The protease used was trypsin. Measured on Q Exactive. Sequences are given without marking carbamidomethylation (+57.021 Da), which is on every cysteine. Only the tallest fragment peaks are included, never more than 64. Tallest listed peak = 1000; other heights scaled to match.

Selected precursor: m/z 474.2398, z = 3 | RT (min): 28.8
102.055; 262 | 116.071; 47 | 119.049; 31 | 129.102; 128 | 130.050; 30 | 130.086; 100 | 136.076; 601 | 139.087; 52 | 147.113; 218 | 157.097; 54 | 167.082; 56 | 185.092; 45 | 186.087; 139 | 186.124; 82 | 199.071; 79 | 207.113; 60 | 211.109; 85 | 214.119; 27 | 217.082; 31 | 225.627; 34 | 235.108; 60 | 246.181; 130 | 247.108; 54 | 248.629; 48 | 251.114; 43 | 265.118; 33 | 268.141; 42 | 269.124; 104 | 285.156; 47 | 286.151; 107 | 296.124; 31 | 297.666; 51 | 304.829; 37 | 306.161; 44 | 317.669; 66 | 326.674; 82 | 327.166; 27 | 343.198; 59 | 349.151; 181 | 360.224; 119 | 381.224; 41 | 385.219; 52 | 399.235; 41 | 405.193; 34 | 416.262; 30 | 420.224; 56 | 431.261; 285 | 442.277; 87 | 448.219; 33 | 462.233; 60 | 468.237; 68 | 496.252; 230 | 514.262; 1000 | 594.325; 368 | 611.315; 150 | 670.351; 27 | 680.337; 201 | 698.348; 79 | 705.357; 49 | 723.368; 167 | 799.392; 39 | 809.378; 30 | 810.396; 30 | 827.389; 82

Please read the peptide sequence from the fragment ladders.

The precursor, m/z 474.2398 with charge state 3+, has neutral mass 1419.698 Da.

y series read C-terminus first; origin at water plus a proton (19.018):
y1 147.113: +128.095 = K
y2 246.181: +99.068 = V
y3 360.224: +114.043 = N
y4 431.261: +71.037 = A
y5 594.325: +163.064 = Y
y6 723.368: +129.043 = E
y7 810.396: +87.028 = S
Delta mass, final y ion to intact peptide (MH+): 610.31 = residues left unassigned

Here is the b series, read from the N-terminus and starting from a proton (1.007):
b2 286.151: +285.144 = a gap, perhaps E + R, or V + W
b3 399.235: +113.084 = L/I
b4 514.262: +115.027 = D
b5 611.315: +97.053 = P
b6 698.348: +87.033 = S
b7 827.389: +129.041 = E

The steps fix [285.144 Da]LDPSEYANVK, where a mass stands for residues that they leave open. L stands for leucine or isoleucine, which have the same mass.

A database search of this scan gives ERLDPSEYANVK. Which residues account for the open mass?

- ER: calculated 285.144, observed 285.144
Its calculated mass is 1419.699 Da, and the precursor gives 1419.698.

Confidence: confident, 99%
What each peak is: {"y1": 147.113, "y2": 246.181, "y3": 360.224, "y4": 431.261, "y5": 594.325, "y5²⁺": 297.666, "y6": 723.368, "y7": 810.396, "b2": 286.151, "b3": 399.235, "b4": 514.262, "b5": 611.315, "b5²⁺": 306.161, "b6": 698.348, "b7": 827.389, "y1-H2O": 129.102, "y1-NH3": 130.086, "y3-NH3": 343.198, "y6-H2O": 705.357, "b2-H2O": 268.141, "b2-NH3": 269.124, "b3-H2O": 381.224, "b4-H2O": 496.252, "b4-H2O²⁺": 248.629, "b6-H2O": 680.337, "b7-H2O": 809.378, "b7-H2O²⁺": 405.193, "a1": 102.055, "a6": 670.351, "a7": 799.392, "precursor-H2O³⁺": 468.237, "PS-CO internal": 157.097, "PS-H2O internal": 167.082, "PS internal": 185.092, "AN internal": 186.087, "NV-CO internal": 186.124, "SE-H2O internal": 199.071, "YA-CO internal": 207.113, "NV internal": 214.119, "SE internal": 217.082, "YA internal": 235.108, "ANV internal": 285.156, "YAN internal": 349.151, "RLD internal": 385.219, "YANV internal": 448.219, "immonium Y": 136.076}